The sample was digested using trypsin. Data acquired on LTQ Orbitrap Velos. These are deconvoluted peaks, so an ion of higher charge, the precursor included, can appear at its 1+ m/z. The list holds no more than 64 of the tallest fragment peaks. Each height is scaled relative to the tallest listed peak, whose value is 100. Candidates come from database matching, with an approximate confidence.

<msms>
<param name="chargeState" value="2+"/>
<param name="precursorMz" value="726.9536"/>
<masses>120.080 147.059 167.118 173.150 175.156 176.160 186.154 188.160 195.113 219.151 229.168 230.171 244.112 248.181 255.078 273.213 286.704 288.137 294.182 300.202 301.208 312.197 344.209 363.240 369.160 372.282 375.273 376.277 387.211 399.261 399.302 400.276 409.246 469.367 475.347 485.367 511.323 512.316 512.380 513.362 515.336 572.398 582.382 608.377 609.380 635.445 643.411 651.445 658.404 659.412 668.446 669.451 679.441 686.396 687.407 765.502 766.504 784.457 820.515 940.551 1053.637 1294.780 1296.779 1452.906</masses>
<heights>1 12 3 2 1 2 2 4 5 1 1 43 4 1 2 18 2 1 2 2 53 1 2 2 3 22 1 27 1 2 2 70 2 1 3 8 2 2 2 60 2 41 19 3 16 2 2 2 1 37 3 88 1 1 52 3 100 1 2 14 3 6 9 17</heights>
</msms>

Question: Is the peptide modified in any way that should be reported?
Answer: Yes. Modification(s): a TMT 6/10/11-plex tag on the N-terminus, propionamide on C4 and a TMT 6/10/11-plex tag on K9.

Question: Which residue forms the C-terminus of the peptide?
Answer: K, lysine.

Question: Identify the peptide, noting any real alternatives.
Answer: (tmt)-AVLC(pam)PPPVK(tmt)
Probability: 99%

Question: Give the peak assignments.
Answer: {"766.504": "y(5)", "669.451": "y(4)", "400.276": "b(2)", "513.362": "b(3)", "301.208": "b(1)", "687.407": "b(4)", "230.171": "whole tag", "572.398": "y(3)", "659.412": "a(4)", "376.277": "y(1)", "372.282": "a(2)", "273.213": "a(1)", "1452.906": "precursor", "940.551": "y(6)", "485.367": "a(3)", "195.113": "internal-PP", "369.160": "internal-C(pam)PP", "167.118": "internal-PP-CO", "1053.637": "y(7)", "475.347": "y(2)", "294.182": "internal-PPV", "651.445": "y(4)-H2O", "784.457": "b(5)", "288.137": "internal-LC(pam)"}